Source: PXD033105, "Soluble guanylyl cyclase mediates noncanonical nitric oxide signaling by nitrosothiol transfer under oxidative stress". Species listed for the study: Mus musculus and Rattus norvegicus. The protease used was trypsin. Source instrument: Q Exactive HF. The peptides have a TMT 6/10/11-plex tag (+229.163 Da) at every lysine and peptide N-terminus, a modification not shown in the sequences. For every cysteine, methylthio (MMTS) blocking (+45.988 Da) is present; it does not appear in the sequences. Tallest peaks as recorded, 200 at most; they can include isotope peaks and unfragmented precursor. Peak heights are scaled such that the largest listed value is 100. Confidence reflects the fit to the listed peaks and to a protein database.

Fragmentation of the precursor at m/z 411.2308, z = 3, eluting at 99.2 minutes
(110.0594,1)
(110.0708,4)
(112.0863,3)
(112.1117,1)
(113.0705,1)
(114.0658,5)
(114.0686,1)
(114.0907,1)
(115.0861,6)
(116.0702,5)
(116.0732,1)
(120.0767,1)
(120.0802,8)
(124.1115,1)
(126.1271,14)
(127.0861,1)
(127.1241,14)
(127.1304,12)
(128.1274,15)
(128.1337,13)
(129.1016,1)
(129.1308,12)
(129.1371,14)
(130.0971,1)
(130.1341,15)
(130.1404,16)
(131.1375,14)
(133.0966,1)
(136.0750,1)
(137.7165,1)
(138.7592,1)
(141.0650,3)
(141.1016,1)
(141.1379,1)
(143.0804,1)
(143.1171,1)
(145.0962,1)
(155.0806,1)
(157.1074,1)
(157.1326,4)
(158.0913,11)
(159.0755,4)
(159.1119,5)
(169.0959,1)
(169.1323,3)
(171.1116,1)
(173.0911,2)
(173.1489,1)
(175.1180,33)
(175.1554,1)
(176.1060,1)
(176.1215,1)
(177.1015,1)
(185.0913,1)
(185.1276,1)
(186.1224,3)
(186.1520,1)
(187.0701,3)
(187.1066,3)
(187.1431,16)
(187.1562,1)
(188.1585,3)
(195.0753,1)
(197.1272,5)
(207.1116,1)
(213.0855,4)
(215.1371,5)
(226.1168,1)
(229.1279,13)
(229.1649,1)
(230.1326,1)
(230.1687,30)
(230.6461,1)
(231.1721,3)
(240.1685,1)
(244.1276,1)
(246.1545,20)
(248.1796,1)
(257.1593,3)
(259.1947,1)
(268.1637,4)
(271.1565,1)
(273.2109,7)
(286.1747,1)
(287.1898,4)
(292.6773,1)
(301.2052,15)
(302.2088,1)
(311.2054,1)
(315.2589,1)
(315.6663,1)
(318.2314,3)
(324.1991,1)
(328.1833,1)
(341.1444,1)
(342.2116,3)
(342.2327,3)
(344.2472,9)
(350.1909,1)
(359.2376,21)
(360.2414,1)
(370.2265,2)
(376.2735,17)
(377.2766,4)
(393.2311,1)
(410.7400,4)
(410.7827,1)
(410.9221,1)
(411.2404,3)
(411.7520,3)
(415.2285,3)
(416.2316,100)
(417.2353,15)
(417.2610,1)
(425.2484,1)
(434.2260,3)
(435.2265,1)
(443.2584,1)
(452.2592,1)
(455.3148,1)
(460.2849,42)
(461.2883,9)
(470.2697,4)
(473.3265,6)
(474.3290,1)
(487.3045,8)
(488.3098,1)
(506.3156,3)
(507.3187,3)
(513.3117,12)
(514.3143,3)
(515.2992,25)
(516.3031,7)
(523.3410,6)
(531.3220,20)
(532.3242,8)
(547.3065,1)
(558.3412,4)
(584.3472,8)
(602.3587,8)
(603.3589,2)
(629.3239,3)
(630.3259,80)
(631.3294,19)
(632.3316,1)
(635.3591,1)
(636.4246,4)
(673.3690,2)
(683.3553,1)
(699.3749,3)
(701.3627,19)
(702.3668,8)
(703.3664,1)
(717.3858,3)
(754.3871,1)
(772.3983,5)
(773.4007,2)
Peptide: ADVDAATLAR (prob. 0.99)
Mods: only the fixed ones
Elemental formula: C49[13C]4H91N14[15N]O18
Precursor error: -5.3 ppm
Intensity explained: 81%
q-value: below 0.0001
Precursor neutral mass: 1230.671 Da
Order not shown by the fragments: none
Fragment ions:
175.1180,y1
246.1545,y2
359.2376,y3
460.2849,y4
230.6461,y4++
531.3220,y5
602.3587,y6
717.3858,y7
301.2052,b1
416.2316,b2
515.2992,b3
630.3259,b4
701.3627,b5
772.3983,b6
157.1074,y1-H2O
158.0913,y1-NH3
229.1279,y2-NH3
342.2116,y3-NH3
443.2584,y4-NH3
513.3117,y5-H2O
257.1593,y5-H2O++
584.3472,y6-H2O
292.6773,y6-H2O++
699.3749,y7-H2O
350.1909,y7-H2O++
683.3553,b5-H2O
754.3871,b6-H2O
273.2109,a1
487.3045,a3
673.3690,a5
115.0861,int(AA-CO)
143.0804,int(AA)
145.0962,int(AT-CO)
155.0806,int(AT-H2O)
157.1326,int(LA-CO)
159.0755,int(DA-CO)
173.0911,int(AT)
185.1276,int(LA)
187.0701,int(DA)
187.1431,int(TL-CO)
197.1272,int(TL-H2O)
215.1371,int(TL)
226.1168,int(AAT-H2O)
244.1276,int(AAT)
268.1637,int(ATL-H2O)
286.1747,int(ATL)
112.0863,R-NH3 immonium
230.1687,intact tag
126.1271,tag reporter
127.1241,tag reporter
127.1304,tag reporter
128.1274,tag reporter
128.1337,tag reporter
129.1308,tag reporter
129.1371,tag reporter
130.1341,tag reporter
130.1404,tag reporter
131.1375,tag reporter
176.1215,y1 iso1
230.1326,y2-NH3 iso1
231.1721,intact tag iso1
302.2088,b1 iso1
360.2414,y3 iso1
417.2353,b2 iso1
461.2883,y4 iso1
488.3098,a3 iso1
514.3143,y5-H2O iso1
516.3031,b3 iso1
532.3242,y5 iso1
603.3589,y6 iso1
631.3294,b4 iso1
632.3316,b4 iso2
702.3668,b5 iso1
703.3664,b5 iso2
773.4007,b6 iso1